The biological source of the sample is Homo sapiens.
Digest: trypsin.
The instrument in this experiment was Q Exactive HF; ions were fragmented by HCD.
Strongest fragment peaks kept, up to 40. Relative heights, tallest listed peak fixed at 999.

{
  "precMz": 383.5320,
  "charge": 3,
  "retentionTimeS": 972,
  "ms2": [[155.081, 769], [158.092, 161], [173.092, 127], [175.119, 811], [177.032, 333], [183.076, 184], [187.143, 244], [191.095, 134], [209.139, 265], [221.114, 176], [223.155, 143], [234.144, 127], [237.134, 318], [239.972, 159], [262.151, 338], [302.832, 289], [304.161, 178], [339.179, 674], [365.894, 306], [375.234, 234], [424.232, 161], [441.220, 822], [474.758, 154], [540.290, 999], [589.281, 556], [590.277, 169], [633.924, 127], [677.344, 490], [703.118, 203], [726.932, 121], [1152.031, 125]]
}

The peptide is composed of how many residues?
It has 10 residues.

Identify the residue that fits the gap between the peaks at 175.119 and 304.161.
The spacing of 129.042 matches glutamate (E), whose residue mass is 129.043.

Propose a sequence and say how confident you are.
EATGLHVHER (99%)

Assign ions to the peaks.
y1-NH3	158.092
a2	173.092
y1	175.119
b2-H2O	183.076
int(HV-CO)	209.139
y3²⁺	221.114
int(HV)	237.134
y2	304.161
y5²⁺	339.179
y7²⁺	424.232
y3	441.220
y8²⁺	474.758
y4	540.290
y5	677.344

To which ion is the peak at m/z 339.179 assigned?
Identity of m/z 339.179: y5²⁺ - the last 5 residues (HVHER), charge 2+.

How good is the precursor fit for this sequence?
Theoretical m/z = 383.5317, thus error = +0.7 ppm.

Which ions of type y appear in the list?
y1, y2, y3, y4, y5, y7 and y8.